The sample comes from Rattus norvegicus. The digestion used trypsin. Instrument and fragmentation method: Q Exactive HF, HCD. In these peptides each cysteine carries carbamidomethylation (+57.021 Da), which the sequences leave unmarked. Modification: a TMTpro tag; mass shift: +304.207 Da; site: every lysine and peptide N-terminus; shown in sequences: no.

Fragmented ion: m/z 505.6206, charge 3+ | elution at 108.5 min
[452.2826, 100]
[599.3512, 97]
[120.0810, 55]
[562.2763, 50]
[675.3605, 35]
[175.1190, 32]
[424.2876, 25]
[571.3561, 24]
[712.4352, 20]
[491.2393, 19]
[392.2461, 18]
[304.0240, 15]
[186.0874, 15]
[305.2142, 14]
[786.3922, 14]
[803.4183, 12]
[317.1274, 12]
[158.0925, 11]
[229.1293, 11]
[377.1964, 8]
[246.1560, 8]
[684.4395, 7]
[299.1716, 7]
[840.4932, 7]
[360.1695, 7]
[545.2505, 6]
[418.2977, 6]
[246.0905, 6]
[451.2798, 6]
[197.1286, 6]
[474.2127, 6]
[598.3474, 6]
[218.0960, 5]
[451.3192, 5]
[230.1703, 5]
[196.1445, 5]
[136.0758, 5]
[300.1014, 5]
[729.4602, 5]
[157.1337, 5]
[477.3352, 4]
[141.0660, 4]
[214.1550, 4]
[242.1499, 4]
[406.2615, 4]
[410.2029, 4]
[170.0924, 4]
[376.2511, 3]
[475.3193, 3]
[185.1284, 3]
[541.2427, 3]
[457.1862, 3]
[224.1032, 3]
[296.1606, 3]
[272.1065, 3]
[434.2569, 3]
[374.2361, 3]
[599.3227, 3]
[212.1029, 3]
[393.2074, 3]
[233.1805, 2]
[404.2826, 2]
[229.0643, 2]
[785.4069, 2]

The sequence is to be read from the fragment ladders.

In neutral form, the 3+ precursor at m/z 505.6206 has a mass of 1513.840 Da.

y-ion ladder, read starting at the C-terminus, from H2O plus a proton (19.018):
y1 175.1190: +156.1012 = R
y2 246.1560: +71.0370 = A
y3 377.1964: +131.0404 = M
y4 491.2393: +114.0429 = N
y5 562.2763: +71.0370 = A
y6 675.3605: +113.0842 = L/I
y7 803.4183: +128.0578 = Q
The last y ion falls 711.43 short of MH+, which corresponds to residues left unassigned

b ladder (N-terminus first), start = proton (1.007):
b1 452.2826: +451.2753 = F with the terminal +304.21
b2 599.3512: +147.0686 = F
b3 712.4352: +113.0840 = L/I
b4 840.4932: +128.0580 = Q

Calculated mass 1513.840 Da; matched peptide FFLQLANMAR. These steps cannot tell L from I.

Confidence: 99%
Explained peaks: immonium F = 120.0810, internal LA-CO = 157.1337, y1-NH3 = 158.0925, y1 = 175.1190, internal LA = 185.1284, internal AN = 186.0874, internal LQ-CO = 214.1550, internal NM-CO = 218.0960, y2-NH3 = 229.1293, internal LQ = 242.1499, internal NM = 246.0905, y2 = 246.1560, internal LAN = 299.1716, intact tag = 305.2142, internal ANM = 317.1274, y3-NH3 = 360.1695, y3 = 377.1964, a1 = 424.2876, b1 = 452.2826, y4-NH3 = 474.2127, y4 = 491.2393, y5-NH3 = 545.2505, y5 = 562.2763, a2 = 571.3561, b2 = 599.3512, y6 = 675.3605, a3 = 684.4395, b3 = 712.4352, y7-NH3 = 786.3922, y7 = 803.4183, b4 = 840.4932